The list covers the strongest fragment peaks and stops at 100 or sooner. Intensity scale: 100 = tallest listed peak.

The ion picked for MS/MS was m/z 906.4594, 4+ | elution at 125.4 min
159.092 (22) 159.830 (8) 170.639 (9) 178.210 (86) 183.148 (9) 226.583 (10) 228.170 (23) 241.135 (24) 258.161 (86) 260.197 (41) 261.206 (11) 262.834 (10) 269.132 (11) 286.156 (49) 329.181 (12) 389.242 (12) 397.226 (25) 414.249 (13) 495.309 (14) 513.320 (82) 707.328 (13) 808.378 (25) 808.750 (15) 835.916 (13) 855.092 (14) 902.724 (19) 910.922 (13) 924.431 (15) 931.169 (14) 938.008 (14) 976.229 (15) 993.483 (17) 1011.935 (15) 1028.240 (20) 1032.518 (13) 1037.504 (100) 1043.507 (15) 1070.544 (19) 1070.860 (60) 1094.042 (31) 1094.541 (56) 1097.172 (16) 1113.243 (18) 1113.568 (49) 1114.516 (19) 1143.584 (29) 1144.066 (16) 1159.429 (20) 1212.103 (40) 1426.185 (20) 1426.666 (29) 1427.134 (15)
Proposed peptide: WVKVPMMSLQHVTTPYFRDEELSC[Carbamidomethyl]TVVELK
Match probability: 90%
Runners-up: nothing close
Modifications: carbamidomethylation on C24; Precursor error: +1.4 ppm; Bonds covered: 9 of 29; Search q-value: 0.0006; Order not fixed by the main ion series: W1-V2, P5-Q10, T14-V27, L29-K30
Fragment matches: 260.197 -> y2; 389.242 -> y3; 1043.507 -> y17++; 1094.042 -> y18++; 1143.584 -> y19++; 1212.103 -> y20++; 1037.504 -> y26+++; 1070.544 -> y27+++; 1113.243 -> y28+++; 286.156 -> b2; 414.249 -> b3; 513.320 -> b4; 397.226 -> b3-NH3; 495.309 -> b4-H2O; 258.161 -> a2; 228.170 -> int VK; 329.181 -> int SLQ; 159.092 -> imm(W); 1094.541 -> y18++ isotope; 1113.568 -> y28+++ isotope

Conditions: The material is from Macaca mulatta. Experimental condition: material: depleted plasma; health: cortical injury of primary motor cortex; time: 14 days after injury (before second infusion). Proteins were digested with trypsin. Mass spectrometer Orbitrap Fusion Lumos, fragmentation HCD.